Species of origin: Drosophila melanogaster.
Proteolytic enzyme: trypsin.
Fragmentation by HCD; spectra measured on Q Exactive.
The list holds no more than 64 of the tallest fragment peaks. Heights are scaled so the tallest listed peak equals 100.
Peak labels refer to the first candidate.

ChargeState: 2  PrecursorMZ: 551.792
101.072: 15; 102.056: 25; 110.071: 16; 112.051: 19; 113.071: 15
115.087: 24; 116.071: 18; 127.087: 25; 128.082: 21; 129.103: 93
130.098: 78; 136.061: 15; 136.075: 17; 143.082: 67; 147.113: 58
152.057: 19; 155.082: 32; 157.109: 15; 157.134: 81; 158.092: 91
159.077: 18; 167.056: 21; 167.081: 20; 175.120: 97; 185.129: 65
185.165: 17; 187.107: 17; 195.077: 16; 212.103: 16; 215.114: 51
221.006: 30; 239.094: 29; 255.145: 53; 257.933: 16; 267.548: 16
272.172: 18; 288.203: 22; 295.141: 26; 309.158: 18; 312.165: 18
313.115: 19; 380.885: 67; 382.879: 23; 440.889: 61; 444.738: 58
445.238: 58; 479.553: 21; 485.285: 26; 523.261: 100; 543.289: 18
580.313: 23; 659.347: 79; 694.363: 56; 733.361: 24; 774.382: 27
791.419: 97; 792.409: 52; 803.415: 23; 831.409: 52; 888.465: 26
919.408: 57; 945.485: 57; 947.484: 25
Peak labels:
175.120  y1
272.172  y2
580.313  y6
694.363  y8
791.419  y9
888.465  y10
444.738  y10++
945.485  y11
215.114  b2
312.165  b3
523.261  b6
774.382  b9
831.409  b10
157.109  y1-H2O
158.092  y1-NH3
255.145  y2-NH3
295.141  b3-NH3
130.098  a1
803.415  a10
212.103  PGG internal
309.158  GPPG internal
445.238  y10++ iso1
Assignment: R[Deamidated]GPPGGPPGGPR - 0.80